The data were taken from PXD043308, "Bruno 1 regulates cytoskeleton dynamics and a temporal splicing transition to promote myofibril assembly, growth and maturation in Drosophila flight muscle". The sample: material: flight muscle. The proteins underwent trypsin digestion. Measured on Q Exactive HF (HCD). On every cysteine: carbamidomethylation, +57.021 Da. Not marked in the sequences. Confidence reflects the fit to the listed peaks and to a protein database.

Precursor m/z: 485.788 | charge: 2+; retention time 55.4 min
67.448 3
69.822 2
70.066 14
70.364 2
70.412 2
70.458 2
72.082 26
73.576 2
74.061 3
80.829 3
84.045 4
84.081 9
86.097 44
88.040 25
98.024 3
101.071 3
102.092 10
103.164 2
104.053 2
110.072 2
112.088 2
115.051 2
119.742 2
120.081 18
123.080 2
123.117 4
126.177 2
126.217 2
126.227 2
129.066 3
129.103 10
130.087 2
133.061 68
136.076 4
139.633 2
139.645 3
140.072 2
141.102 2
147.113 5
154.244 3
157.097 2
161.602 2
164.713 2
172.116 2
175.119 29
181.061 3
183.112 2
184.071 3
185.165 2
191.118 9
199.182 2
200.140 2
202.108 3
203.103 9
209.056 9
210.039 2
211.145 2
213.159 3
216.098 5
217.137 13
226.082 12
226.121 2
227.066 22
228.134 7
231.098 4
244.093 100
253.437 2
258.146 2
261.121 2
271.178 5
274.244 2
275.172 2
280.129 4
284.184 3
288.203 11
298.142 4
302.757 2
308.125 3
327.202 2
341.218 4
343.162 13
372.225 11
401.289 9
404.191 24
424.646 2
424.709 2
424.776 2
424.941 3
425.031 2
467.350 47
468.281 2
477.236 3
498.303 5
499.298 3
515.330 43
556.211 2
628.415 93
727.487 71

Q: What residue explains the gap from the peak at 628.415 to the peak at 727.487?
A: The separation is 99.072, consistent with valine (V) at residue mass 99.068.

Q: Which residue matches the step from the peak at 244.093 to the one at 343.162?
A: Subtraction gives 99.069, which matches the residue mass of valine (V) (99.068).

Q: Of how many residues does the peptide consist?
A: The peptide has 8 residues.

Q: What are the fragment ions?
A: 175.119 (y1 +R) | 288.203 (y2 +I) | 401.289 (y3 +L) | 515.330 (y4 +N) | 628.415 (y5 +L) | 727.487 (y6 +V) | 244.093 (b2 +DQ) | 343.162 (b3 +V) | 271.178 (y2-NH3) | 498.303 (y4-NH3) | 226.082 (b2-H2O) | 227.066 (b2-NH3) | 88.040 (a1) | 216.098 (a2) | 185.165 (internal-VL-CO) | 200.140 (internal-QV-CO) | 213.159 (internal-VL) | 228.134 (internal-QV) | 327.202 (internal-VLN) | 341.218 (internal-QVL) | 72.082 (imm V) | 84.045 (imm Q-NH3) | 86.097 (imm L/I) | 101.071 (imm Q) | 112.088 (imm R-NH3)

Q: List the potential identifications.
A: DQVLNLIR [0.99]

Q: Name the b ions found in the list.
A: b2 and b3.